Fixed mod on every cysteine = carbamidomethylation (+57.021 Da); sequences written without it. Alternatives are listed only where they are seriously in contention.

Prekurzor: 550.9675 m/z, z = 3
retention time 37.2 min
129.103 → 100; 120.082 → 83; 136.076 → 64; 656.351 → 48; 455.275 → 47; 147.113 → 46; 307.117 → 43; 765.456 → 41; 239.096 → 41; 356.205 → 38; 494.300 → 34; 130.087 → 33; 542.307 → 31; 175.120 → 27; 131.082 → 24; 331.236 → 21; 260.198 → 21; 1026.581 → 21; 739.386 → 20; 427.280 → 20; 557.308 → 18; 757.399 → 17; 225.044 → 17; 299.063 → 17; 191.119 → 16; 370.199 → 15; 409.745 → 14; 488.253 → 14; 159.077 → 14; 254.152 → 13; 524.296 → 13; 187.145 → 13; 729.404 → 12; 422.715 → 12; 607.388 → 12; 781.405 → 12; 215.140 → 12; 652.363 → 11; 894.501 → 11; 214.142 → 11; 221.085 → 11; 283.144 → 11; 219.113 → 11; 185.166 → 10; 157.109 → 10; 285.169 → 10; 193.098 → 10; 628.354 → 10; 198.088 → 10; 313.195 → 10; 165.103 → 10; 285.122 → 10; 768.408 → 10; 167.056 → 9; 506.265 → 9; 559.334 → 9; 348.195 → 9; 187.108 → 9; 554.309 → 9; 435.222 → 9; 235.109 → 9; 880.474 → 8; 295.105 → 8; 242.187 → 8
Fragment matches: 147.113 -> y1 +K, 260.198 -> y2 +I, 331.236 -> y3 +A, 494.300 -> y4 +Y, 607.388 -> y5 +I, 765.456 -> y7 +GT, 894.501 -> y8 +E, 285.169 -> b2 +RQ, 356.205 -> b3 +A, 455.275 -> b4 +V, 542.307 -> b5 +S, 656.351 -> b6 +N, 757.399 -> b7 +T, 129.103 -> y1-H2O, 130.087 -> y1-NH3, 242.187 -> y2-H2O, 524.296 -> b5-H2O, 739.386 -> b7-H2O, 370.199 -> b7-H2O 2+, 427.280 -> a4, 628.354 -> a6, 729.404 -> a7, 131.082 -> internal GT-CO, 159.077 -> internal GT, 187.108 -> internal VS, 187.145 -> internal TI-CO, 215.140 -> internal TI, 235.109 -> internal YA, 348.195 -> internal IYA, 136.076 -> imm(Y)
Peptide: RQAVSNTEGTIYAIK
How sure: 0.99
Explained intensity: 58% | Protein match: Chaperone protein DnaK (hsp70, Q1Q6N6) | Residues: 60-74 | Protein's organism: Kuenenia stuttgartiensis | Measured neutral mass: 1649.881 Da

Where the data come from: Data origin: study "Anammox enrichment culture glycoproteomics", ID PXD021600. Species listed for the study: Candidatus Kuenenia stuttgartensis and Candidatus Brocadia sapporoensis. Sample conditions: material: enrichment culture biomass. The digesting enzyme was trypsin. Run on Q Exactive, fragmented with HCD.